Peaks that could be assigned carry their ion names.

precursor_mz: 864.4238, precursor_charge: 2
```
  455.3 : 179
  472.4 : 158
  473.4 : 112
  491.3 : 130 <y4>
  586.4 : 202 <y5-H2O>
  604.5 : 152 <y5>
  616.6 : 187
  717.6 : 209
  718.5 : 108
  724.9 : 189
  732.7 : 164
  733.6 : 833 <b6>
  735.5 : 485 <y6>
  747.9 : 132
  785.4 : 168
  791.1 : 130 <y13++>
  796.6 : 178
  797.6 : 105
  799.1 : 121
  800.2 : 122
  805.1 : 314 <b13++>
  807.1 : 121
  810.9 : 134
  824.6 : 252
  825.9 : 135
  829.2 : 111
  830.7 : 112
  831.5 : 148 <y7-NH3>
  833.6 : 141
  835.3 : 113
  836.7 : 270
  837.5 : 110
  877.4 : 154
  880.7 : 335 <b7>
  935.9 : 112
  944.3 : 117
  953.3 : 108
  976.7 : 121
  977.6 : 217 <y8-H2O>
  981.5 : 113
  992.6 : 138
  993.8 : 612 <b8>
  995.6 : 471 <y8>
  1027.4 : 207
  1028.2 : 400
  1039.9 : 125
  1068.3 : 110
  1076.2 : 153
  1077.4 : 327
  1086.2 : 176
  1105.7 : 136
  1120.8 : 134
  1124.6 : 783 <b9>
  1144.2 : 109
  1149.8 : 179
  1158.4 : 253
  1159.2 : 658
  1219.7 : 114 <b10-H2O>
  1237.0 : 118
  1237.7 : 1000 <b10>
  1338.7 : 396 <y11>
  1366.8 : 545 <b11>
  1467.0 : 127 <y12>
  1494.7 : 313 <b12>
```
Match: FNKPFVFLMIEQNT 99%
Formula: C82H122N18O21S
Calculated mass: 1726.8753 Da
Source protein: Alpha-1-antitrypsin (SERPINA1, P01009)
Residues: 390-403
Measured neutral mass: 1726.833 Da
Order not shown by the fragments: P4-V6

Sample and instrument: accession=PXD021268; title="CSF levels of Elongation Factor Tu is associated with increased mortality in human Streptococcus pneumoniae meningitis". organism=Homo sapiens. Proteolysis was carried out with trypsin. Run on LTQ Orbitrap, fragmented with CID. The fragment scans are low resolution (about ±0.5 m/z).